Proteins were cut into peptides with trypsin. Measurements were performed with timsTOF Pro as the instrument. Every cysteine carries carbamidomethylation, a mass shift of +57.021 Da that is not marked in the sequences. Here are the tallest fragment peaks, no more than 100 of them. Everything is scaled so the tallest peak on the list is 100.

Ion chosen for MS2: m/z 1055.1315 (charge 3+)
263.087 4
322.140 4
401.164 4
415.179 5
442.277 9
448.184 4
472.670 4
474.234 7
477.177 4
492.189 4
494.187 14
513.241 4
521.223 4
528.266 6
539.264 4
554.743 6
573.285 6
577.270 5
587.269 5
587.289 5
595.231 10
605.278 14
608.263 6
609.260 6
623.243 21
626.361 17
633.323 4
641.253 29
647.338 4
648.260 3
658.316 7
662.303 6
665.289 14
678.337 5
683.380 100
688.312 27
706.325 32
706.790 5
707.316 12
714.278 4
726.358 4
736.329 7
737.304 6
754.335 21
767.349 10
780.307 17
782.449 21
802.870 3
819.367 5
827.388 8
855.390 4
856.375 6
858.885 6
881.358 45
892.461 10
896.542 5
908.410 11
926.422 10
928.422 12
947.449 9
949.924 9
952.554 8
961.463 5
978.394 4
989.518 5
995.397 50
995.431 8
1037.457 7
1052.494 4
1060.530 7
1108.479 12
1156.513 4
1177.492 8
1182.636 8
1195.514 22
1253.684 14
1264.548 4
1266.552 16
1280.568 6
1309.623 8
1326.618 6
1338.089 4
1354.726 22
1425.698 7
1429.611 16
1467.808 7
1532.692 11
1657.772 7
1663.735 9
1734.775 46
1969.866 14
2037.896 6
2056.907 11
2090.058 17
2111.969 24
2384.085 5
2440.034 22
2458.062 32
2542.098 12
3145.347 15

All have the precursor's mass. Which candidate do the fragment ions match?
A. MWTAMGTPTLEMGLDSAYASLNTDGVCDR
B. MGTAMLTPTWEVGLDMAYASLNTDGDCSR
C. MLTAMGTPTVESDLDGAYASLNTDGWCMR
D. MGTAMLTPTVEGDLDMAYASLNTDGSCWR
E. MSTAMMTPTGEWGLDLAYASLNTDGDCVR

Which one? D, MGTAMLTPTVEGDLDMAYASLNTDGSCWR. Looking at matched b and y ions, we get 1 for A, 8 for B, 4 for C, 19 for D and 0 for E.

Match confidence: confident
Explained peaks: y(8) 995.397, b(17) 1734.775, y(7) 881.358, y(22) 2458.062, b(7) 706.325, b(7)-H2O 688.312, y(10) 1195.514, y(22)-H2O 2440.034, y(6) 780.307, y(12) 1429.611, y(11) 1266.552, b(6) 605.278, y(5) 665.289, y(9) 1108.479, y(23)-NH3 2542.098, b(15) 1532.692, b(16) 1663.735, y(10)-H2O 1177.492, y(9)^2 554.743, y(4) 608.263, b(20)-H2O 2037.896, y(12)-NH3^2 706.790, int EGDL 415.179, b(6)-H2O 587.269, b(23) 2384.085, y(3) 521.223, int YAS 322.140, int VEGD 401.164, b(5) 492.189, y(5)-NH3 648.260
Looks chimeric with: DYNTFITAETGLVGPSPAVR, charge 2, m/z 1054.54; its peaks: y(4) 442.277, b(4) 494.187, y(6) 626.361, b(5) 641.253, y(7) 683.380, b(6) 754.335, y(8) 782.449, b(7) 855.390, b(8) 926.422, y(10) 952.554, b(10) 1156.513, y(13) 1253.684, b(12) 1326.618, y(14) 1354.726, y(15) 1467.808